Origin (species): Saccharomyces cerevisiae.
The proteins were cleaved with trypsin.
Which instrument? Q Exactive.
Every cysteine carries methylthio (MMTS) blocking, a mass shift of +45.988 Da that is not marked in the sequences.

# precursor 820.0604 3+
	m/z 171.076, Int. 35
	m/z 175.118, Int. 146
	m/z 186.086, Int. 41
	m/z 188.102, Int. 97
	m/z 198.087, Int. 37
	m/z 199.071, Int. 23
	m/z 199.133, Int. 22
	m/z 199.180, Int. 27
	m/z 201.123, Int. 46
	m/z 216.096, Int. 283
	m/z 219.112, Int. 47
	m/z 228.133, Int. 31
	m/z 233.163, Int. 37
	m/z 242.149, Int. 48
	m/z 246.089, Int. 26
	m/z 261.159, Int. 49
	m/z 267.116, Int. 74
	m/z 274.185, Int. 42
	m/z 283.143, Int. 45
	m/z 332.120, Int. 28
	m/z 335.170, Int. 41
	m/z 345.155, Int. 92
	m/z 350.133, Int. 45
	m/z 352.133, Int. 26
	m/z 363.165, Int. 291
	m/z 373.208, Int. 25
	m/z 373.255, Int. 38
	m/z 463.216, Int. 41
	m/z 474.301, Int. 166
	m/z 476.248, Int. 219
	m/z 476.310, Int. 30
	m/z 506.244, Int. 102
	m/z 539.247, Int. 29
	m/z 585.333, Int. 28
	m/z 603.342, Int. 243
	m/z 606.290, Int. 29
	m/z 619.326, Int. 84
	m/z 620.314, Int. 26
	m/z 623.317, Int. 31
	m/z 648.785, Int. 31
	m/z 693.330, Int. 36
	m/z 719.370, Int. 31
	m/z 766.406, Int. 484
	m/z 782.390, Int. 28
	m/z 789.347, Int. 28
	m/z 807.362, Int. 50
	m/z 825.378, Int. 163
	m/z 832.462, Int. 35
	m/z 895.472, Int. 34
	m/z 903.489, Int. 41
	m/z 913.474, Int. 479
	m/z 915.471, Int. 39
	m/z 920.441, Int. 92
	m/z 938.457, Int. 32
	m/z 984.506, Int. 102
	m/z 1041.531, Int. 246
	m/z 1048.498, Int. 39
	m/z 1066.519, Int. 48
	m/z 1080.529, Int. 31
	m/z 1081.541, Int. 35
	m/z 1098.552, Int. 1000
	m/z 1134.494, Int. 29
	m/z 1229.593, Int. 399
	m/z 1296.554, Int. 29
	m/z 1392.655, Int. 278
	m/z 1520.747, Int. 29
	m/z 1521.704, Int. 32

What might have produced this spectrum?
NTFIFSDLQYMGGAFYETVVR
Reliability: secure

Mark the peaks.
y(1) = 175.118, y(2) = 274.185, y(3) = 373.255, y(4) = 474.301, y(5) = 603.342, y(6) = 766.406, y(7) = 913.474, y(8) = 984.506, y(9) = 1041.531, y(10) = 1098.552, y(12) = 1392.655, y(18)^2 = 1048.498, b(2) = 216.096, b(3) = 363.165, b(4) = 476.248, b(5) = 623.317, b(7) = 825.378, b(8) = 938.457, b(9) = 1066.519, y(5)-H2O = 585.333, y(7)-H2O = 895.472, b(2)-H2O = 198.087, b(2)-NH3 = 199.071, b(3)-H2O = 345.155, b(5)-NH3 = 606.290, b(7)-H2O = 807.362, b(8)-H2O = 920.441, a(2) = 188.102, a(3) = 335.170, p^2 = 1229.593, int. GGA = 186.086, int. TV = 201.123, int. AF = 219.112, int. FI-CO = 233.163, int. LQ = 242.149, int. MGG = 246.089, int. FI = 261.159, int. FSD-H2O = 332.120, int. FSD = 350.133, int. YMG = 352.133, int. IFSD = 463.216

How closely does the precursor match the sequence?
m/z (calc) = 820.0631; error = -3.3 ppm.